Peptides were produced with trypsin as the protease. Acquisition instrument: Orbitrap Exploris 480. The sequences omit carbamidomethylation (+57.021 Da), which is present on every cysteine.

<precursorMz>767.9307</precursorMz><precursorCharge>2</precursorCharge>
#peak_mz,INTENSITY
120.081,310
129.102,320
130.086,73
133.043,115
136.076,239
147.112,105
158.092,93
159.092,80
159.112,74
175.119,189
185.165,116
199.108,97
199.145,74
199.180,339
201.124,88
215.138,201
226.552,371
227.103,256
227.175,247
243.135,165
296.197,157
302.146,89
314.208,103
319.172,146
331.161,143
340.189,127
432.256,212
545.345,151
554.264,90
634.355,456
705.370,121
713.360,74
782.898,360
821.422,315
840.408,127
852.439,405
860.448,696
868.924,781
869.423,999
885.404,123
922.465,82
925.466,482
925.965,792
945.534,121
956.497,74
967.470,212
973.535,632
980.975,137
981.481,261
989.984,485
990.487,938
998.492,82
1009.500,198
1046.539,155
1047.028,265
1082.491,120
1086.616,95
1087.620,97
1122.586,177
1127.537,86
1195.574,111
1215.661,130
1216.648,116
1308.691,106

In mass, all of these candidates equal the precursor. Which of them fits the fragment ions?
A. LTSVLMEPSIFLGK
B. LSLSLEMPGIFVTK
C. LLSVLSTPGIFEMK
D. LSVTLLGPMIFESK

C. b and y ions matched: 2 for A, 3 for B, 9 for C and 2 for D.

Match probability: 99%
Assigned peaks: F immonium (120.081), y1-H2O (129.102), y1-NH3 (130.086), y1 (147.112), a2 (199.180), b2 (227.175), b3-H2O (296.197), b3 (314.208), y4 (554.264), y7 (821.422), y8 (922.465), y9 (1009.500), y10 (1122.586), y12 (1308.691)